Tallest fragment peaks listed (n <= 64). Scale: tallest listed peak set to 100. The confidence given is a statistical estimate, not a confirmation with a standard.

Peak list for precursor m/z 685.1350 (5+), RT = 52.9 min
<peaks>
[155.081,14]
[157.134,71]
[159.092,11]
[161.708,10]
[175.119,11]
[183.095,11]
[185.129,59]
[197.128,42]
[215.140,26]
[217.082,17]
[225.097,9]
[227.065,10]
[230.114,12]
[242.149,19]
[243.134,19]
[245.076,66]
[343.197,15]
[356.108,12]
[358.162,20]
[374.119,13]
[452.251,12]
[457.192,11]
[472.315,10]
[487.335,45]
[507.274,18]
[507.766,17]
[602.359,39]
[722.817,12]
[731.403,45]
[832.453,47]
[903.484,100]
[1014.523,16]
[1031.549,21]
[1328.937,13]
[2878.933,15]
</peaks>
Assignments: [(175.119, "y1 +R"), (487.335, "y4 +AKL"), (602.359, "y5 +D"), (731.403, "y6 +E"), (832.453, "y7 +T"), (903.484, "y8 +A"), (452.251, "y8(2+)"), (1031.549, "y9 +Q"), (185.129, "b2 +AL"), (1014.523, "y9-17"), (507.274, "y9-18(2+)"), (507.766, "y9-17(2+)"), (157.134, "a2"), (215.140, "internal-LE-28"), (217.082, "internal-ED-28"), (227.065, "internal-ED-18"), (230.114, "internal-TQ"), (242.149, "internal-QL"), (243.134, "internal-LE"), (245.076, "internal-ED"), (343.197, "internal-TQL"), (356.108, "internal-EDE-18"), (358.162, "internal-LED"), (374.119, "internal-EDE")]
Match: ALETQMEEMKTQLEELEDELQATEDAKLR
Confidence in the match: 0.90
PTMs: none | Molecular formula: C142H237N37O56S2 | Calculated monoisotopic mass: 3420.6276 Da | Precursor error: +3.2 ppm | Explained intensity: 82% | Bonds covered: 8 of 28 | Source protein: Myosin-11 (MYH11, P35749) | Order not shown by the fragments: A1-L2, E3-L20, A26-L28

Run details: Taxon: Homo sapiens. Sample conditions: clinical group: healthy. The protease here was trypsin. Recorded with HCD fragmentation (instrument: Q Exactive).